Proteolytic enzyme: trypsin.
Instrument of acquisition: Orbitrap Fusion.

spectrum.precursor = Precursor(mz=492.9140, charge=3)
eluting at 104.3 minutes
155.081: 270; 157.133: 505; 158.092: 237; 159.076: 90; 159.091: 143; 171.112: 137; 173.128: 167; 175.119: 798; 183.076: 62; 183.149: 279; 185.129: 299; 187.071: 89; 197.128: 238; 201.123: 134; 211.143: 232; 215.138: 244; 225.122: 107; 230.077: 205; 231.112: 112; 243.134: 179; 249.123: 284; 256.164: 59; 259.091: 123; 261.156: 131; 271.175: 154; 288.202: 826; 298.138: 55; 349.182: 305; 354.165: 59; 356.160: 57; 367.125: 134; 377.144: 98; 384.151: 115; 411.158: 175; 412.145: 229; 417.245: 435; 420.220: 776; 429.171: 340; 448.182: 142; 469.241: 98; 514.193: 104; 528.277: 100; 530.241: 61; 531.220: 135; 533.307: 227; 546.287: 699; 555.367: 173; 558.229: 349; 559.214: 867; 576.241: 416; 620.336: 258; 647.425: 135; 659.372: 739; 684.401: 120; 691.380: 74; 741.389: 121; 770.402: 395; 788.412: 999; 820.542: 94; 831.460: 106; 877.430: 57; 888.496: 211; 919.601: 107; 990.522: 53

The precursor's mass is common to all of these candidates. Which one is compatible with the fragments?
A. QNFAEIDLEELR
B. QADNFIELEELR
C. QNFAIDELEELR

Selected: B, QADNFIELEELR.

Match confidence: 0.99
Peak labels: y1-NH3 (158.092), int AD-CO (159.076), y1 (175.119), b2-NH3 (183.076), int AD (187.071), int IE-CO (215.138), int IE-H2O (225.122), int DN (230.077), int IE (243.134), int EE (259.091), y2-NH3 (271.175), y2 (288.202), int DNF (377.144), b4-H2O (411.158), b4-NH3 (412.145), y3 (417.245), b4 (429.171), int ADNF (448.182), y4-H2O (528.277), y4 (546.287), b5-H2O (558.229), b5-NH3 (559.214), b5 (576.241), y5 (659.372), y6-H2O (770.402), y6 (788.412)
Probably mixed in: EFPILGEASLASSR, 3+, precursor 492.93. Ions: y3 (349.182), y4 (420.220), y5 (533.307), y6 (620.336), y9 (877.430), y10 (990.522)